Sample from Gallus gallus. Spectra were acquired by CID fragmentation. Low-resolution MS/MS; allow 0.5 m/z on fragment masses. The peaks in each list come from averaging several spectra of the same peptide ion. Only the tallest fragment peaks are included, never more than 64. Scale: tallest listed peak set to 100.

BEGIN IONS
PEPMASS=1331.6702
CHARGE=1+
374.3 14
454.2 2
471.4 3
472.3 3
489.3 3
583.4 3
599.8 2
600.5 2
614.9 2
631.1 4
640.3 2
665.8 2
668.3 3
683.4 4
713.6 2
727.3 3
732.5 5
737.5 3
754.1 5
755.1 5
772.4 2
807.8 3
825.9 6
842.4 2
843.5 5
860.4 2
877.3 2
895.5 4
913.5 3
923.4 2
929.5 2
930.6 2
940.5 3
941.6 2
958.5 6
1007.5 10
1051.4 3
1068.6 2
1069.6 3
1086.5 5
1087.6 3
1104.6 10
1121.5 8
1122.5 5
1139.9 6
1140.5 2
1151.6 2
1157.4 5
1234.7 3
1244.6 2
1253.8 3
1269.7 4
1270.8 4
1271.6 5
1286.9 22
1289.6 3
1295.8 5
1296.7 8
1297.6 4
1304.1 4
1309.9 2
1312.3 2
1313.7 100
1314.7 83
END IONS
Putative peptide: PINFQTAADQAR
Chance of being right: 99%
Lower-ranked matches: none
Chemical formula: C57H90N18O19
Monoisotopic mass: 1330.6630 Da
Explained intensity: 34%
Cleavages seen: 3 of 11
Organism: Gallus gallus
Residues the ladder does not order: P1-I2, F4-D9, Q10-R12
Interpreted peaks:
y3+: 374.3
y9+: 1007.5
y10-NH3+: 1104.6
y10+: 1121.5
y10+ M+1: 1122.5
p-H2O+: 1313.7